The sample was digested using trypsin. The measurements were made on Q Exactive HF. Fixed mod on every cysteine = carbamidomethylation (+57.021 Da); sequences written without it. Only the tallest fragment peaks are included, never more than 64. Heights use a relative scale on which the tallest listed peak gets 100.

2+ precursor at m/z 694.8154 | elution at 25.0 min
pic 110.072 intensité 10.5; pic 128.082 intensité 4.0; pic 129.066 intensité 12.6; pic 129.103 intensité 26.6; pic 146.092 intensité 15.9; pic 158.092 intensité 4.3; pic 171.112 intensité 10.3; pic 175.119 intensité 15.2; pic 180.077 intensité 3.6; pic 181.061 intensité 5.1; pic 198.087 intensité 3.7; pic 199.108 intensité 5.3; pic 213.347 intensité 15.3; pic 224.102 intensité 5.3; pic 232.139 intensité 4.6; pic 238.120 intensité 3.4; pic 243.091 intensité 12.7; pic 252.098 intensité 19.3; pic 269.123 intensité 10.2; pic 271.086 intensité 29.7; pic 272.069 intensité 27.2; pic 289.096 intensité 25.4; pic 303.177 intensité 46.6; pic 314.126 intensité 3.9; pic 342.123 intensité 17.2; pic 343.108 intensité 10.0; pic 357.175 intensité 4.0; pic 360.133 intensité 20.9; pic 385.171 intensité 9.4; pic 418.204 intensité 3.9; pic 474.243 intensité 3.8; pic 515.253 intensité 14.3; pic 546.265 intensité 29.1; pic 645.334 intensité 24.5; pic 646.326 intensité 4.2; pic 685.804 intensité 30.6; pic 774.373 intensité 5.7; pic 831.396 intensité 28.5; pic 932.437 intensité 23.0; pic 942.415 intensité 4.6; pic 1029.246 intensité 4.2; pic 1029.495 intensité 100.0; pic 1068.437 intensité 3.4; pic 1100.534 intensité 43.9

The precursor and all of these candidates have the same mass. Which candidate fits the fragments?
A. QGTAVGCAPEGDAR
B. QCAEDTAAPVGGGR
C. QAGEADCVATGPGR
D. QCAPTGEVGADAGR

D
b and y ions matched in the spectrum: 2 for A, 7 for B, 3 for C and 14 for D.

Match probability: 0.99
Matched peaks: 175.119 -> y1; 232.139 -> y2; 303.177 -> y3; 418.204 -> y4; 546.265 -> y6; 645.334 -> y7; 774.373 -> y8; 831.396 -> y9; 932.437 -> y10; 1029.495 -> y11; 515.253 -> y11 2+; 1100.534 -> y12; 289.096 -> b2; 360.133 -> b3; 158.092 -> y1-NH3; 271.086 -> b2-H2O; 272.069 -> b2-NH3; 342.123 -> b3-H2O; 343.108 -> b3-NH3; 1068.437 -> b11-H2O; 685.804 -> prec-H2O 2+; 129.066 -> int(GA); 171.112 -> int(PT-CO); 199.108 -> int(PT); 357.175 -> int(EVGA); 385.171 -> int(PTGE)